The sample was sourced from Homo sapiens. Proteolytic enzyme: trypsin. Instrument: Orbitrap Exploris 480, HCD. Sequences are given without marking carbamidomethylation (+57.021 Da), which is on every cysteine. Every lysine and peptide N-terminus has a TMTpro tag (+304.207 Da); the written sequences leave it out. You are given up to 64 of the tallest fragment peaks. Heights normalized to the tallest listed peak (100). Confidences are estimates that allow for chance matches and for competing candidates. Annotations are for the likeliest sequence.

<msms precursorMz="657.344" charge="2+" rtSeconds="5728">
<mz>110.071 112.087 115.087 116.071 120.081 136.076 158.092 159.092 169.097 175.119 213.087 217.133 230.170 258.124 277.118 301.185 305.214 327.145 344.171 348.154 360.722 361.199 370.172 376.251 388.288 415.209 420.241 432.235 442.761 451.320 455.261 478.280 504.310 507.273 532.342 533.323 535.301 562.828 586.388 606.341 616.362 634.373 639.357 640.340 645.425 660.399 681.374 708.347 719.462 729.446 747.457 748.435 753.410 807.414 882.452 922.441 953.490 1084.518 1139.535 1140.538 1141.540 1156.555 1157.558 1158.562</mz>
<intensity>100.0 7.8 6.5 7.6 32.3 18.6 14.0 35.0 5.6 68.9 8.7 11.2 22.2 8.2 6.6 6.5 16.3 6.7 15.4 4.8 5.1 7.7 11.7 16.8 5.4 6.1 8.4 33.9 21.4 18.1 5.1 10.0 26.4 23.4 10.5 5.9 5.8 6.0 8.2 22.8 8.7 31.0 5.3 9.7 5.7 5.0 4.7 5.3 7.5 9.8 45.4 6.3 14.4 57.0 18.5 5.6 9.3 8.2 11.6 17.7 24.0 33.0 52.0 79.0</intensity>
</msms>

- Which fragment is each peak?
  - immonium R-NH3, 112.087
- immonium F, 120.081
- y1-NH3, 158.092
- immonium W, 159.092
- y1, 175.119
- cleaved tag, 305.214
- y2-NH3, 344.171
- int(FEA), 348.154
- y2, 361.199
- y3-NH3, 415.209
- y3, 432.235
- b2, 507.273
- b3, 606.341
- y5, 708.347
- b4, 753.410
- y6, 807.414
- b5, 882.452
- y7, 922.441
- b6, 953.490

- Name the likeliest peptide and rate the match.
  {"SDVFEAWR": "confident, 99%"}

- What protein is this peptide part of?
  Alpha-N-acetylglucosaminidase (NAGLU, P54802), residues 534 to 541.

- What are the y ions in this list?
  y1, y2, y3, y5, y6 and y7.